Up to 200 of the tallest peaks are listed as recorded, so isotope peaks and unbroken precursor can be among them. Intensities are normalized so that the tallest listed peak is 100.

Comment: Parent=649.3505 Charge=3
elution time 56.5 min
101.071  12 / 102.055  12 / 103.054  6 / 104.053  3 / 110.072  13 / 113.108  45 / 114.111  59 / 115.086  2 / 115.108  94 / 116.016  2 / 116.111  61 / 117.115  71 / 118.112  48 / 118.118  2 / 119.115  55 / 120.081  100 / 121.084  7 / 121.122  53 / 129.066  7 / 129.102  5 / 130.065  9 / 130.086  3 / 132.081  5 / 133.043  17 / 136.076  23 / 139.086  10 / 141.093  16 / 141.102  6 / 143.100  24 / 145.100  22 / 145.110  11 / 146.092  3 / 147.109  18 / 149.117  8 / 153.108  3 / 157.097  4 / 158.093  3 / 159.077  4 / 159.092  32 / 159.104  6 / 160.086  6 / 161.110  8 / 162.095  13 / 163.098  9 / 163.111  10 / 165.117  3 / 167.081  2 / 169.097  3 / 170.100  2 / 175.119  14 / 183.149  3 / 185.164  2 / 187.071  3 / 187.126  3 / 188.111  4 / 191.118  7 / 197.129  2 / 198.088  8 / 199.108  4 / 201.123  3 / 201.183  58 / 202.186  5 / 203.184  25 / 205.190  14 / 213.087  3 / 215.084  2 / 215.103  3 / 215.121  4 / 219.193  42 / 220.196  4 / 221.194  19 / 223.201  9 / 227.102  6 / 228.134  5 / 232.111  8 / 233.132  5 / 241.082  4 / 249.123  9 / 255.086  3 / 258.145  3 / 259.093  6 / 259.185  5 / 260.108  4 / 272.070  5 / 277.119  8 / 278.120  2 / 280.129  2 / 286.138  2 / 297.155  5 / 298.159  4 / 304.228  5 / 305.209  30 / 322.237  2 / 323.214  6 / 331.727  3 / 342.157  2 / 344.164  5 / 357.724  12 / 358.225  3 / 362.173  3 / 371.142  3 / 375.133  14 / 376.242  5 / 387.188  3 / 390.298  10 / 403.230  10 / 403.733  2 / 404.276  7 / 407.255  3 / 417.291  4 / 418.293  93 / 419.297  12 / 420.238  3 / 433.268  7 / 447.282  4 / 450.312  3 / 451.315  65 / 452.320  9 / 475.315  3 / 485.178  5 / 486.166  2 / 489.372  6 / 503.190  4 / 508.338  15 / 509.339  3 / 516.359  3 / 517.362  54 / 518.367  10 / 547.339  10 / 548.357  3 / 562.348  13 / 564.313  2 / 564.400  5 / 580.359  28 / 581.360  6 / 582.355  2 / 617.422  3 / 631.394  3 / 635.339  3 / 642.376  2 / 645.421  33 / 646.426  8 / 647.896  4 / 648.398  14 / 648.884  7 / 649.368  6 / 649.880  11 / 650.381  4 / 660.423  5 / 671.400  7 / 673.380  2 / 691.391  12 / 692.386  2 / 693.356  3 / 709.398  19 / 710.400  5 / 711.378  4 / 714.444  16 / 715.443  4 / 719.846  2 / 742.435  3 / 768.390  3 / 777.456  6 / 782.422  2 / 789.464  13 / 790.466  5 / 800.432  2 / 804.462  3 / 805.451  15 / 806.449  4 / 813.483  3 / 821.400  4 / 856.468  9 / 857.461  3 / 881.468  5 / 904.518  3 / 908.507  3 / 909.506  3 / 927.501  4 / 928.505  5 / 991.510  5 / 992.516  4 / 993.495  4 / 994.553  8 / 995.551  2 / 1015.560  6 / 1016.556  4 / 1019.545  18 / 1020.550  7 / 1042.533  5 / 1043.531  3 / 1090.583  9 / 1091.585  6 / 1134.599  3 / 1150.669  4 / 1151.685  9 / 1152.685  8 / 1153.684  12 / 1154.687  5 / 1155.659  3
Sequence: (itraq8)-LVQC(cam)VDAFEEK(itraq8)
Est. probability: 99%
Alternatives: n/a
Molecular formula: C72[13C]14H140N20[15N]2O26S
Calculated mass: 1945.0440 Da
Precursor mass error: -7.4 ppm
Explained intensity: 49%
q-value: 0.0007
Precursor neutral mass: 1945.030 Da
Annotated peaks: {"451.315": "y1", "580.359": "y2", "709.398": "y3", "856.468": "y4", "927.501": "y5", "1042.533": "y6", "418.293": "b1", "517.362": "b2", "645.421": "b3", "805.451": "b4", "904.518": "b5", "1019.545": "b6", "1090.583": "b7", "562.348": "y2-H2O", "691.391": "y3-H2O", "390.298": "a1", "489.372": "a2", "617.422": "a3", "777.456": "a4", "286.138": "int(VDA)", "375.133": "int(C(cam)VD)", "503.190": "int(QC(cam)VD)", "101.071": "Imm-Q", "102.055": "Imm-E", "133.043": "Imm-C(cam)", "305.209": "cleaved tag", "113.108": "reporter", "114.111": "reporter", "115.108": "reporter", "116.111": "reporter", "117.115": "reporter", "118.112": "reporter", "118.118": "reporter", "119.115": "reporter", "121.122": "reporter", "419.297": "b1 iso1", "452.320": "y1 iso1", "518.367": "b2 iso1", "581.360": "y2 iso1", "646.426": "b3 iso1", "710.400": "y3 iso1", "806.449": "b4 iso1", "1020.550": "b6 iso1", "1043.531": "y6 iso1", "1091.585": "b7 iso1"}

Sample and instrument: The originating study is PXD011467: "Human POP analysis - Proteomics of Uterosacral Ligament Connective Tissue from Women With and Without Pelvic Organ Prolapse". The sample was obtained from Homo sapiens. Sample details: material: uterosacral ligament connective tissue. The peptides result from digestion with trypsin. Measurements were performed with Q Exactive as the instrument.